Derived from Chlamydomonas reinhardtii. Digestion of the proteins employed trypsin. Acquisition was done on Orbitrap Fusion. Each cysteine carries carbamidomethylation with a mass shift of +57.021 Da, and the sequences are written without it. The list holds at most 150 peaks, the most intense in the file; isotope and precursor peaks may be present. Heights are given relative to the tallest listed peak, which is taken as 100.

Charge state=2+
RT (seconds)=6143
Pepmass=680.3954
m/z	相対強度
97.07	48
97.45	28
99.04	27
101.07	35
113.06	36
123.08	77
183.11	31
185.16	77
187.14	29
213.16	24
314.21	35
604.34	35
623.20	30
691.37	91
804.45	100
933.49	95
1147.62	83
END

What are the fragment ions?
y6 604.34, y7 +S 691.37, y8 +L 804.45, y9 +E 933.49, y11 +TL 1147.62, b2 +LV 213.16, b3 +T 314.21, a2 185.16

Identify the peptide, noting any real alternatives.
LVTLELSGLSTAR - 99%

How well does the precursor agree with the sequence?
Calc. m/z 680.3957, error -0.5 ppm.

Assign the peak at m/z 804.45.
The signal at m/z 804.45 corresponds to y8, namely the last 8 residues (LSGLSTAR), charge 1+.

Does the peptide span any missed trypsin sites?
Zero.